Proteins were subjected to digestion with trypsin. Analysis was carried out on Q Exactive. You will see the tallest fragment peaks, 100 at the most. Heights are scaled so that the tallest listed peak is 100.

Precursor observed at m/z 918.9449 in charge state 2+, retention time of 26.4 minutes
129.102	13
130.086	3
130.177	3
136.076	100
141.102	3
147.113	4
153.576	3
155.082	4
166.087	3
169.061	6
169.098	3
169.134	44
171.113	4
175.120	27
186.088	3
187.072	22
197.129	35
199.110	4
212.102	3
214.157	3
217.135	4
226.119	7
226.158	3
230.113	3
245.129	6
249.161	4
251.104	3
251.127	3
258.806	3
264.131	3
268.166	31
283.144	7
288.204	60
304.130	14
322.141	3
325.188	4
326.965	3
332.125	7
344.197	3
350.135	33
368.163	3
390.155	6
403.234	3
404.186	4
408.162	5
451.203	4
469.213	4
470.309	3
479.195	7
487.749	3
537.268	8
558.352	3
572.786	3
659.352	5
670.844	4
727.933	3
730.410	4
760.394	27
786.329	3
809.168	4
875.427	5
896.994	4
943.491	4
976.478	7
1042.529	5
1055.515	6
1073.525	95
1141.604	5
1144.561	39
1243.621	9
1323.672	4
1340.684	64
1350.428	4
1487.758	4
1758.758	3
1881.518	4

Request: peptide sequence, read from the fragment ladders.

Charge 2+ and m/z 918.9449 put the neutral mass of the precursor at 1835.875 Da.

y ions in order from the C-terminus, measured from water plus a proton (19.018):
y1 175.120: +156.102 = R
y2 288.204: +113.084 = L/I
y3 403.234: +115.030 = D
y5 659.352: +256.118 = possibly Q + Q
y6 760.394: +101.042 = T
y7 875.427: +115.033 = D
y8 976.478: +101.051 = T
y9 1073.525: +97.047 = P
y10 1144.561: +71.036 = A
y11 1243.621: +99.060 = V
y12 1340.684: +97.063 = P
y13 1487.758: +147.074 = F
From: last y ion; to: whole peptide (MH+); difference: 349.12 = a gap, perhaps W + Y

Take a proton (1.007) as the start and read the b series from the N-terminus:
b? 187.072: +186.065 = a gap, perhaps W, or A + D, or E + G
b? 350.135: +163.063 = Y

Together the steps give (186.065 Da)YFPVAPTDT(256.118 Da)DLR, with each open stretch written as its mass. Any L could be I.

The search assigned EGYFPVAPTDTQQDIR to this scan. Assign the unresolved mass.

The gap of 186.065 is EG, calculated 186.064.
The gap of 256.118 is QQ, calculated 256.117.
The peptide's calculated mass is 1835.869 Da.

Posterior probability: 99%
Fragment assignments: 136.076 imm(Y) | 141.102 int AP-CO | 169.061 b2-H2O | 169.098 int AP | 169.134 int PV-CO | 171.113 int VA | 175.120 y1 | 187.072 b2 | 197.129 int PV | 199.110 int PT | 212.102 int TQ-H2O | 217.135 int FP-CO | 230.113 int TQ | 245.129 int FP | 268.166 int PVA | 288.204 y2 | 322.141 a3 | 332.125 b3-H2O | 344.197 int FPV | 350.135 b3 | 368.163 int GYF | 403.234 y3 | 479.195 b4-H2O | 537.268 y9^2 | 572.786 y10^2 | 659.352 y5 | 670.844 y12^2 | 760.394 y6 | 875.427 y7 | 976.478 y8 | 1055.515 y9-H2O | 1073.525 y9 | 1144.561 y10 | 1243.621 y11 | 1323.672 y12-NH3 | 1340.684 y12 | 1487.758 y13